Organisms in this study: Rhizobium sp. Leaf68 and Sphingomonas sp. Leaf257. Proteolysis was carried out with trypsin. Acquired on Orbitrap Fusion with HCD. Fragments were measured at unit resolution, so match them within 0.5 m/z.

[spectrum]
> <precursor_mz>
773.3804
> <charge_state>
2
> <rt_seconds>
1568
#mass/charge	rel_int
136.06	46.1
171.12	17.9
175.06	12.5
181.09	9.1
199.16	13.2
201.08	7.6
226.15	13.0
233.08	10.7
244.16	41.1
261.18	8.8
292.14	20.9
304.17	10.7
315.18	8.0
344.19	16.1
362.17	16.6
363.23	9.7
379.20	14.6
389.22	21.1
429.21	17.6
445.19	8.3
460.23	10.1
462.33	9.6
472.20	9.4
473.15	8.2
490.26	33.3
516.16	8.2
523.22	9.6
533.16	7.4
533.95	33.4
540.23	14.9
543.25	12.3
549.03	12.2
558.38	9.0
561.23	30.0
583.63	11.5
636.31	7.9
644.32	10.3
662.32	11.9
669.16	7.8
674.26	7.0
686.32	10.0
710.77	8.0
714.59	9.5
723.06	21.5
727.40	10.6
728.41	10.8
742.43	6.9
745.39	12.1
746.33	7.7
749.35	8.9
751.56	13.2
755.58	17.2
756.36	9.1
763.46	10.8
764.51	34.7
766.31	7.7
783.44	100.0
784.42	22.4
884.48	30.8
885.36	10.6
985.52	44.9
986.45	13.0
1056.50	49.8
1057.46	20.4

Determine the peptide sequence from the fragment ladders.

The precursor has m/z 773.3804 and charge 2+, which gives a neutral mass of 1544.746 Da.

y ions read from the C-terminal end; the starting point is water plus a proton (19.018):
y2 244.16: +225.14 = tentatively K/Q + P, order unknown
y3 315.18: +71.02 = A
y4 429.21: +114.03 = N
y5 558.38: +129.17 = E
y(n) 686.32: +127.94 = tentatively K/Q, or A + G, order unknown
y(n) 783.44: +97.12 = P
y(n) 884.48: +101.04 = T
y(n) 985.52: +101.04 = T
y(n) 1056.50: +70.98 = A
From the end of the y ladder to the whole peptide (MH+): 489.25 = an unassigned stretch

b ladder (N-terminus first), start = proton (1.007):
b2 199.16: +198.15 = tentatively P + T, or V + V, order unknown
b3 362.17: +163.01 = Y
b4 490.26: +128.09 = K/Q
b5 561.23: +70.97 = A
b6 662.32: +101.09 = T
b7 763.46: +101.14 = T

So far the sequence reads (198.15 Da)Y(K/Q)ATTP(127.94 Da)ENA(225.14 Da), with masses in place of the unread parts.

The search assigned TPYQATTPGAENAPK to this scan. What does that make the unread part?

TP weighs 198.100, for the gap of 198.15.
GA weighs 128.059, for the gap of 127.94.
PK weighs 225.148, for the gap of 225.14.
Total: 1544.747 Da calculated, 1544.746 Da from the precursor.

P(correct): 0.99
Assigned peaks:
783.44 → y8+
1056.50 → y11+
136.06 → immonium Y
985.52 → y10+
244.16 → y2+
764.51 → precursor-H2O++
490.26 → b4+
884.48 → y9+
561.23 → b5+
784.42 → y8+ isotope
723.06 → y14++
1057.46 → y11+ isotope
171.12 → a2+
429.21 → y4+
362.17 → b3+
344.19 → b3-H2O+
199.16 → b2+
986.45 → y10+ isotope
226.15 → y2-H2O+
543.25 → b5-H2O+
745.39 → b7-H2O+
662.32 → b6+
763.46 → b7+
885.36 → y9+ isotope
644.32 → b6-H2O+
686.32 → y7+
462.33 → a4+
472.20 → b4-H2O+
181.09 → b2-H2O+
558.38 → y5+
315.18 → y3+
766.31 → y8-NH3+
533.16 → a5+
674.26 → y13++